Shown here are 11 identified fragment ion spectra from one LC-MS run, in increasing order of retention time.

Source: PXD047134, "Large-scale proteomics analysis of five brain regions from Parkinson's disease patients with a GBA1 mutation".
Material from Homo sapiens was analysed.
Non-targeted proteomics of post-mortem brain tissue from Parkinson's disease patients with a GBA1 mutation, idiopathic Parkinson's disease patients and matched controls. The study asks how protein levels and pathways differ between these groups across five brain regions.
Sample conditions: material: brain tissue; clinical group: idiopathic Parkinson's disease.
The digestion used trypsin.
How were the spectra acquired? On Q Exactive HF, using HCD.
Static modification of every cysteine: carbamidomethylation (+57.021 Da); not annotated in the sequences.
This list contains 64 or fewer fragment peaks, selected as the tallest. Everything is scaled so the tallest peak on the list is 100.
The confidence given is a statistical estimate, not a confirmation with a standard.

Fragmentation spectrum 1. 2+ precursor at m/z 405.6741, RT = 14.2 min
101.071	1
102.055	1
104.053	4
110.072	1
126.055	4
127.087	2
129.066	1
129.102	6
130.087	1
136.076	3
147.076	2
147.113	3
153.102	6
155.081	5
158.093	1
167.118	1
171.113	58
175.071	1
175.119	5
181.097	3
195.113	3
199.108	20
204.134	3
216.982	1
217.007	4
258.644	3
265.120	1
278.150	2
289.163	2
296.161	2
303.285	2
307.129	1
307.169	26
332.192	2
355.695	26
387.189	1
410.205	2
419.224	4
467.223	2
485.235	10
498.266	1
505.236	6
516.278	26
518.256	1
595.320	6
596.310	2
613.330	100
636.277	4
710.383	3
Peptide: SSMSENR
Est. probability: 0.90
Precursor error: -0.1 ppm | Explained intensity: 7% | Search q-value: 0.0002
Marked peaks:
imm(E) 102.055
imm(M) 104.053
a2+ 147.076
y1-NH3+ 158.093
b2+ 175.071
y1+ 175.119
y2+ 289.163
y4+ 505.236
y5+ 636.277
Apparently also in the isolation window: TPPPSQGK, 2+, precursor 406.22. Ions: y1+ 147.113, b2+ 199.108, y2+ 204.134, b3+ 296.161, y3+ 332.192, y4+ 419.224, y5+ 516.278, y6+ 613.330, y7+ 710.383

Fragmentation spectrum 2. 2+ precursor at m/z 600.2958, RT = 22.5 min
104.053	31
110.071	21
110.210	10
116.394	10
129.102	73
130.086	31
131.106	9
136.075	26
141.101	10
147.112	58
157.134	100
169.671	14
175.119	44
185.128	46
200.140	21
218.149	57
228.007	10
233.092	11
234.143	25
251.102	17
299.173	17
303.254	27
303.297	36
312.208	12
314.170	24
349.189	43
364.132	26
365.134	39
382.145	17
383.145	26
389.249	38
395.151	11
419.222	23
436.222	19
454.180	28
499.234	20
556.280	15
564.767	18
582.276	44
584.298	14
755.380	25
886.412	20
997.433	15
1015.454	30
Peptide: AIEMAQHGQSK
Est. probability: 0.99
Precursor error: +0.5 ppm | Explained intensity: 48% | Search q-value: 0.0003
Marked peaks:
imm(M) 104.053
imm(H) 110.071
y1-H2O+ 129.102
y1-NH3+ 130.086
y1+ 147.112
a2+ 157.134
b2+ 185.128
y2+ 234.143
b3+ 314.170
y4+ 419.222
y9-H2O++ 499.234
y5+ 556.280
y10++ 564.767
y7+ 755.380
y8+ 886.412
y9-H2O+ 997.433
y9+ 1015.454

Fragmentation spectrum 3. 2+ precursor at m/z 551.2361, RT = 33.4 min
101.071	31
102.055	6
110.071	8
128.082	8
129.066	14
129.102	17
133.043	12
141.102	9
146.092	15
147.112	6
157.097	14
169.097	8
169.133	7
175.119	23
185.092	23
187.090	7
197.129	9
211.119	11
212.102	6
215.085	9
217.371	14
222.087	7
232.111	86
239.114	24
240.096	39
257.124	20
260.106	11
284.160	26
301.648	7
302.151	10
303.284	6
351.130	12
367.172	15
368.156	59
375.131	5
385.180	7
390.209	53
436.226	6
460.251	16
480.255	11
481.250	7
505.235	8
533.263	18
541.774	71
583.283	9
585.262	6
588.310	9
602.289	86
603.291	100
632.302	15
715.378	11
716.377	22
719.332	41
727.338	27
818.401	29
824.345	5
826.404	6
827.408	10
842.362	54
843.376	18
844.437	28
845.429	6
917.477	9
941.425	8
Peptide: CVDGSSSSFR
Est. probability: 0.99
Precursor error: +1.8 ppm | Explained intensity: 19% | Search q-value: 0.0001
Marked peaks:
a1+ 133.043
y1+ 175.119
a2+ 232.111
b2+ 260.106
b3+ 375.131
y5+ 583.283
y7+ 727.338
y8-H2O+ 824.345
y8+ 842.362
y9+ 941.425
Apparently also in the isolation window: SPVVSGDTSPR, 2+, precursor 551.28. Ions: b2+ 185.092, b3+ 284.160, y4+ 460.251, y6+ 632.302, y7+ 719.332, y8+ 818.401

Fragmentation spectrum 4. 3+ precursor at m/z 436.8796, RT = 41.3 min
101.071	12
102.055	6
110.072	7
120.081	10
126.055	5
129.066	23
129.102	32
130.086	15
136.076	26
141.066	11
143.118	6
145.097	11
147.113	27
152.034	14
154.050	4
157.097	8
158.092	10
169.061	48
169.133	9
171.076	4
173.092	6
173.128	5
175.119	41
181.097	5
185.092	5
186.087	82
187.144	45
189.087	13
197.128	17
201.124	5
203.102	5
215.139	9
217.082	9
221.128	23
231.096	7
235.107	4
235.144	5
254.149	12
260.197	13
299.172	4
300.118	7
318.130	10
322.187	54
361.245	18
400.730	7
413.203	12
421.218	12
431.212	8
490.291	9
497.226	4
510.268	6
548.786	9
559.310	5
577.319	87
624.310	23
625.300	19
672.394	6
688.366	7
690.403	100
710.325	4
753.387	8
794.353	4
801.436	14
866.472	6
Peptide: TLTAQSHMYEK
Est. probability: 0.90
Precursor error: -0.8 ppm | Explained intensity: 20% | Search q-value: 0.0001
Marked peaks:
imm(Q) 101.071
imm(E) 102.055
imm(H) 110.072
y1-H2O+ 129.102
y1-NH3+ 130.086
imm(Y) 136.076
y1+ 147.113
a2+ 187.144
b2-H2O+ 197.128
b2+ 215.139
precursor-NH3+++ 431.212
y8++ 497.226
y6+ 794.353

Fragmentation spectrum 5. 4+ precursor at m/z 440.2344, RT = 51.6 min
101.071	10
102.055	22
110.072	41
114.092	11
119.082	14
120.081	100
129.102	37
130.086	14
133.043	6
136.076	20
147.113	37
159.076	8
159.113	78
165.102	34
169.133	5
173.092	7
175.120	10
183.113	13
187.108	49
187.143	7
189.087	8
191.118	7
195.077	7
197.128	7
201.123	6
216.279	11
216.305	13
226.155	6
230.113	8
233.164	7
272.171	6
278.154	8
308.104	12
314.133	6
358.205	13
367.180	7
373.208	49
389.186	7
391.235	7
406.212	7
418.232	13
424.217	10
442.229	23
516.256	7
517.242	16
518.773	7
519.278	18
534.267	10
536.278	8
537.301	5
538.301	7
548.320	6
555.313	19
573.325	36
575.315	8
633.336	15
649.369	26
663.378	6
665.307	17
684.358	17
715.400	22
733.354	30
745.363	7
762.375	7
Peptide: TVATSLQHLRDYPEK
Est. probability: 0.90
Precursor error: -1.3 ppm | Explained intensity: 37% | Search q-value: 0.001
Marked peaks:
imm(Q) 101.071
imm(E) 102.055
imm(H) 110.072
y1-H2O+ 129.102
y1-NH3+ 130.086
imm(Y) 136.076
y1+ 147.113
b2-H2O+ 183.113
y3++ 187.108
b2+ 201.123
b4+ 373.208
b5-H2O+ 442.229
b6-H2O+ 555.313
b6+ 573.325
b7-NH3+ 684.358

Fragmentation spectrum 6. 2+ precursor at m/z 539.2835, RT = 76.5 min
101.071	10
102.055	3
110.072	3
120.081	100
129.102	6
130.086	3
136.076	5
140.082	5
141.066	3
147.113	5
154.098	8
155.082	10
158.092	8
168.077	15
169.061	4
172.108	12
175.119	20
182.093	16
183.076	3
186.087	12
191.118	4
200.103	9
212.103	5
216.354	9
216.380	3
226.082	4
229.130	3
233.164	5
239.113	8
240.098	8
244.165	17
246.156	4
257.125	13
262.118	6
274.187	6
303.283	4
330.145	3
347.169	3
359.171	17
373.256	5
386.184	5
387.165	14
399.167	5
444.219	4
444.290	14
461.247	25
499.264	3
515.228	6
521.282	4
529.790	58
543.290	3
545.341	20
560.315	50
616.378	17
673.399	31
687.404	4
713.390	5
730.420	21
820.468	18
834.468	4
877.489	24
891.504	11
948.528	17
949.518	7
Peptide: ENFTQTLPK
Est. probability: 0.99
Precursor error: +2.1 ppm | Explained intensity: 20% | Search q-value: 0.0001
Marked peaks:
imm(Q) 101.071
a1+ 102.055
imm(F) 120.081
y1-H2O+ 129.102
y1-NH3+ 130.086
y1+ 147.113
b2-H2O+ 226.082
y2+ 244.165
y6+ 687.404
y7+ 834.468
Apparently also in the isolation window: QGAFLVNTAR, 2+, precursor 538.80. Ions: y1+ 175.119, b2+ 186.087, y2+ 246.156, b3+ 257.125, y4+ 461.247, y5+ 560.315, y6+ 673.399, y7+ 820.468, y8+ 891.504, y9+ 948.528

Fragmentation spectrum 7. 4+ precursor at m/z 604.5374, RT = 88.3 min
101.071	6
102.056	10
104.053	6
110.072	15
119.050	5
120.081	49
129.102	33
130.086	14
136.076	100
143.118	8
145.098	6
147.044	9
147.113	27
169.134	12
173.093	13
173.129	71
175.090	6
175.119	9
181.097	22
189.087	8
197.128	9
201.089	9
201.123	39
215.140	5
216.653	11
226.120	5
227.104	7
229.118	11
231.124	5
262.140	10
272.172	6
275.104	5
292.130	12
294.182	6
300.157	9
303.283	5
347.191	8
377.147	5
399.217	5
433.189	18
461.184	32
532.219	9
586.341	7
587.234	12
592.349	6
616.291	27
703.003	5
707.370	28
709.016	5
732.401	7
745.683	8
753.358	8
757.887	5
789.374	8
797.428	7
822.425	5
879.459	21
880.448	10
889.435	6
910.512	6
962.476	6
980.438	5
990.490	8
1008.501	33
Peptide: YQEAFFDKDYINKHPGDAEK
Est. probability: 0.90
Precursor error: +1.1 ppm | Explained intensity: 36% | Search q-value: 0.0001
Marked peaks:
imm(Q) 101.071
imm(E) 102.056
imm(H) 110.072
imm(F) 120.081
y1-H2O+ 129.102
y1-NH3+ 130.086
imm(Y) 136.076
y1+ 147.113
b2-NH3+ 275.104
b2+ 292.130
y3+ 347.191
y6+ 616.291
y7+ 753.358
y13++ 757.887
y16++ 962.476

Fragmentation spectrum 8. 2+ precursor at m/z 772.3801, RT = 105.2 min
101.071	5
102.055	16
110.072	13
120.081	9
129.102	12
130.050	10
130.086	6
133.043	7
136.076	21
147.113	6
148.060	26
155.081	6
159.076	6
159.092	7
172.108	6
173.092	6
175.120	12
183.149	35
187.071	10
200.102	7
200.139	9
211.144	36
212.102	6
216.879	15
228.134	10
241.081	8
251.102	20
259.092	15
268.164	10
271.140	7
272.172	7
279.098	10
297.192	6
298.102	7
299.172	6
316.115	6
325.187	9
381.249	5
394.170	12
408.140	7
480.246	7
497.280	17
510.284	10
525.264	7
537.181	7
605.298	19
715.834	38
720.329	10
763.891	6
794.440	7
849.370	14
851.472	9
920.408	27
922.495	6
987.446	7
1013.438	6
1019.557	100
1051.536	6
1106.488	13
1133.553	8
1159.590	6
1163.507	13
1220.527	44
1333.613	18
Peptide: LPLGGWAEDGQSASR
Est. probability: 0.99
Precursor error: +1.9 ppm | Explained intensity: 42% | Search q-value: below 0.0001
Marked peaks:
imm(Q) 101.071
imm(E) 102.055
imm(W) 159.092
y1+ 175.120
a2+ 183.149
b2+ 211.144
internal LGG 228.134
internal PLG 268.164
internal AED-H2O 298.102
internal AED 316.115
internal PLGG 325.187
b4+ 381.249
y6+ 605.298
y14++ 715.834
y7+ 720.329
y8+ 849.370
y9+ 920.408
y10+ 1106.488
y11+ 1163.507
y12+ 1220.527
y13+ 1333.613
Apparently also in the isolation window: EAGPGLPAGPSLPQPR, 2+, precursor 772.42. Ions: y2+ 272.172, y4+ 497.280, b6+ 525.264, y8+ 851.472, y10+ 1019.557

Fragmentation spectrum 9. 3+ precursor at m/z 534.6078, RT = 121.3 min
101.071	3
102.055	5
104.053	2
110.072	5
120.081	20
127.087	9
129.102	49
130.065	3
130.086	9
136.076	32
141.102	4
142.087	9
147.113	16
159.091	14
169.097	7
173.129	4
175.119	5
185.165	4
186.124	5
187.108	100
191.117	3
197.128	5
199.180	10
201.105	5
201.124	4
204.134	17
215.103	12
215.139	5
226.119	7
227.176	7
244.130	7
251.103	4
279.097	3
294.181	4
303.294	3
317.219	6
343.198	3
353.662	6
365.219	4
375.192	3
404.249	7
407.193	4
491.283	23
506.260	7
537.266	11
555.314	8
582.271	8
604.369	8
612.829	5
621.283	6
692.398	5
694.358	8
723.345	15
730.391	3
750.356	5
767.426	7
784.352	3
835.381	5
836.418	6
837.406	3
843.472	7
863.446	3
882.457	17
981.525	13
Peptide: DVYDKVDYLSSLGK
Est. probability: 0.99
Precursor error: +1.9 ppm | Explained intensity: 64% | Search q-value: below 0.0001
Marked peaks:
y1-H2O+ 129.102
y1-NH3+ 130.086
imm(Y) 136.076
y1+ 147.113
internal LS-CO 173.129
y2-H2O+ 186.124
a2+ 187.108
internal LS 201.124
y2+ 204.134
b2+ 215.103
internal DK 244.130
internal YD-CO 251.103
internal YD 279.097
y3+ 317.219
internal DKV 343.198
y4+ 404.249
internal YDK 407.193
y5+ 491.283
internal VYDK 506.260
y10++ 555.314
y6+ 604.369
y11++ 612.829
b5+ 621.283
y12++ 694.358
y7+ 767.426
b7+ 835.381
y8+ 882.457
y9+ 981.525

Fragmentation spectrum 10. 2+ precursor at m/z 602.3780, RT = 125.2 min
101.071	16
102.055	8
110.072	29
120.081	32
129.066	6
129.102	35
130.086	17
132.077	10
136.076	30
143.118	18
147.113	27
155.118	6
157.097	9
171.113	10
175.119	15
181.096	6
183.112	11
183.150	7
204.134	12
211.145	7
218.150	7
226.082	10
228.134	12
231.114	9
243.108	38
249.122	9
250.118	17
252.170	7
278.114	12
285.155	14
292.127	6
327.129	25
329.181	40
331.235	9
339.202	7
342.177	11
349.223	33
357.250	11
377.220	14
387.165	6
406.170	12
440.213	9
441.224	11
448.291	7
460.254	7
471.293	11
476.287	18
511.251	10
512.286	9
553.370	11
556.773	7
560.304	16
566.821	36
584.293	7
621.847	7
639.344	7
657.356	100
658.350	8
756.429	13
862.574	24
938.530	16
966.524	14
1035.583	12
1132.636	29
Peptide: NQVPIVPVPLK
Est. probability: 0.90
Precursor error: +2.3 ppm | Explained intensity: 20% | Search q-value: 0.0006
Marked peaks:
imm(Q) 101.071
y1-H2O+ 129.102
y1-NH3+ 130.086
y1+ 147.113
b2-NH3+ 226.082
b2+ 243.108
b3+ 342.177
y3+ 357.250
y5+ 553.370
y8+ 862.574

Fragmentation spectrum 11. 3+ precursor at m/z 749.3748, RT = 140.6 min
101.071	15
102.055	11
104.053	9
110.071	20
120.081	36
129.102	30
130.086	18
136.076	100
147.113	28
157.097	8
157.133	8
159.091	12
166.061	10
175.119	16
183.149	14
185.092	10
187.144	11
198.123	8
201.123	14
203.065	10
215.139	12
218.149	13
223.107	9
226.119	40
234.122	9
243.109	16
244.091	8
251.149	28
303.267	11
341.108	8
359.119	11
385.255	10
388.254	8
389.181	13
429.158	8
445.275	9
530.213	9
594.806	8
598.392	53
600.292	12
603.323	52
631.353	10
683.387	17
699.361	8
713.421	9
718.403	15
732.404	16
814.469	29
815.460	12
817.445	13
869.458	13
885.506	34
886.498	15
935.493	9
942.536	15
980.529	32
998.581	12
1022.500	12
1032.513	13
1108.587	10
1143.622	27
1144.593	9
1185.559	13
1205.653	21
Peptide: DSSSLAGTPSDETLATDPLGLAK
Est. probability: 0.90
Precursor error: +2.9 ppm | Explained intensity: 27% | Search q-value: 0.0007
Marked peaks:
imm(E) 102.055
y1-H2O+ 129.102
y1-NH3+ 130.086
y1+ 147.113
y2-NH3+ 201.123
b2+ 203.065
y2+ 218.149
b4-H2O+ 359.119
y4+ 388.254
internal PSDET 530.213
y6+ 598.392
y7+ 713.421
y8+ 814.469
y9+ 885.506
y19++ 935.493
y10+ 998.581